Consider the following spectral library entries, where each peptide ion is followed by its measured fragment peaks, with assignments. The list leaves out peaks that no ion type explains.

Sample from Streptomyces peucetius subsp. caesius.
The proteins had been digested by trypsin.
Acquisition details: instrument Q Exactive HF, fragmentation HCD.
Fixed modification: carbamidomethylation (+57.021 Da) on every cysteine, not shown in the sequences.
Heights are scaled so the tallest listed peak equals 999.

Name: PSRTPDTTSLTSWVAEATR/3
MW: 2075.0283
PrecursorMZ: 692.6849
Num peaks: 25
143.1182 161 internal-VA-CO
158.0924 89 y1-NH3
159.0916 493 immonium W
171.1125 133 internal-VA
175.1195 514 y1
185.0925 157 b2
199.1088 131 internal-TP
347.2048 304 y3
419.7076 134 b8-H2O++
463.2231 351 b9-H2O++
476.2476 262 y4
519.7636 99 b10-H2O++
547.2851 999 y5
570.2947 176 b11-H2O++
646.3514 800 y6
654.3252 256 b6
755.3646 125 b7
832.4329 548 y7
919.4585 630 y8
925.4382 213 b9-H2O
943.4440 286 b9
1002.5023 124 y9-H2O
1020.5095 552 y9
1056.5365 138 b10
1226.6018 253 b12-H2O
ID confidence: almost certain, 99%

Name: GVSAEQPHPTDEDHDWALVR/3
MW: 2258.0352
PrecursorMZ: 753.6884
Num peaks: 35
157.0973 243 b2
159.0764 174 internal-SA
171.1125 89 internal-PT-CO
175.1193 382 y1
199.1084 74 internal-PT
207.1248 187 internal-PH-CO
226.1183 309 b3-H2O
235.1202 878 internal-PH
240.0985 110 internal-EQ-H2O
244.1290 184 b3
253.0936 73 internal-DH
258.1080 168 internal-EQ
288.1193 143 internal-SAE
297.1551 162 b4-H2O
387.2699 75 y3
426.1990 70 b5-H2O
444.2091 82 b5
448.7420 89 y7++
458.3078 114 y4
644.3875 623 y5
718.3327 107 y12-H2O++
727.3386 570 y12++
759.4130 233 y6
795.8674 85 y13++
844.3957 252 y14++
896.4732 338 y7
899.9118 166 y15-NH3++
1011.5034 84 y8
1012.5095 97 y8 isotope
1051.9757 228 y18++
1140.5414 110 y9
1356.6162 119 y11
1435.6501 103 y12-H2O
1453.6725 999 y12
1687.7704 105 y14
ID confidence: almost certain, 99%

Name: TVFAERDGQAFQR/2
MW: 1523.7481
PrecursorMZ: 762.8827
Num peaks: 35
112.0869 75 immonium R-NH3
120.0811 488 immonium F
157.1090 63 y1-H2O
158.0927 141 y1-NH3
173.1286 999 a2
175.1192 875 y1
191.1173 102 internal-FA-CO
201.1235 486 b2
219.1125 82 internal-FA
276.1342 66 internal-FQ
286.1521 137 y2-NH3
303.1741 129 y2
344.1702 101 b6-NH3++
348.1905 98 b3
433.2171 63 y3-NH3
450.2445 73 y3
489.2485 404 y8++
521.2784 89 y4
649.3359 52 y5
654.3065 132 y11-NH3++
662.8191 113 y11++
704.3652 86 b6
706.3636 706 y6
753.8796 175 precursor-H2O++
804.3609 74 y7-NH3
819.3981 482 b7
821.3921 251 y7
960.4502 102 y8-NH3
1004.4636 82 b9
1075.5205 138 b10
1089.5042 158 y9-NH3
1160.5391 230 y10-NH3
1222.5898 155 b11
1307.6135 330 y11-NH3
1350.6691 166 b12
ID confidence: almost certain, 99%

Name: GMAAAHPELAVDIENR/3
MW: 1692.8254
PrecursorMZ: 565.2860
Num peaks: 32
143.0819 117 internal-AA
143.1181 206 internal-AV-CO
157.1333 77 internal-LA-CO
158.0923 106 y1-NH3
161.0746 595 a2
171.1135 71 internal-AV
175.1192 438 y1
181.1092 141 internal-AH-CO
185.1288 73 internal-LA
189.0696 328 b2
199.1083 125 internal-PE-CO
209.1038 154 internal-AH
227.1024 170 internal-PE
235.1197 122 internal-HP
260.1082 85 b3
272.1357 112 y2-NH3
280.1407 184 internal-AAH
289.1624 376 y2
340.1897 78 internal-PEL
351.1776 364 internal-AAAH
418.2044 196 y3
531.2886 513 y4
539.2385 120 b6
637.8273 107 y11-H2O++
646.3170 546 y5
745.3834 220 y6
753.3909 146 y14++
816.4191 174 y7
929.5063 146 y8
949.4547 165 b10
1058.5498 89 y9
1155.6018 999 y10
ID confidence: almost certain, 99%

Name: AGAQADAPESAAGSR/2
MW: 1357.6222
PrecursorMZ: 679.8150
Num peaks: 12
101.0715 154 a2
129.0659 145 b2
175.1192 92 y1
200.1030 443 b3
257.1247 118 internal-GAQ
258.1100 99 internal-ADA
328.1622 113 b4
548.2783 185 y6
774.3730 999 y8
845.4097 599 y9
960.4346 505 y10
1031.4706 392 y11
ID confidence: highly likely, 90%

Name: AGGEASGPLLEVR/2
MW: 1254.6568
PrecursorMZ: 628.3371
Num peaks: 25
101.0713 109 a2
102.0553 160 immonium E
115.0503 69 internal-GG
129.0660 195 b2
141.0662 133 internal-AS-H2O
155.0815 115 internal-GP
158.0920 91 a3
159.0766 128 internal-AS
175.1187 257 y1
186.0869 309 b3
187.0707 334 internal-GE
201.0877 154 internal-EA
244.0926 190 internal-GGE
258.1092 216 internal-GEA
274.1871 338 y2
287.1344 150 a4
297.1189 107 b4-H2O
315.1301 245 b4
363.7279 85 y6++
403.2307 180 y3
516.3159 125 y4
726.4467 511 y6
783.4724 798 y7
870.5044 999 y8
941.5441 637 y9
ID confidence: almost certain, 99%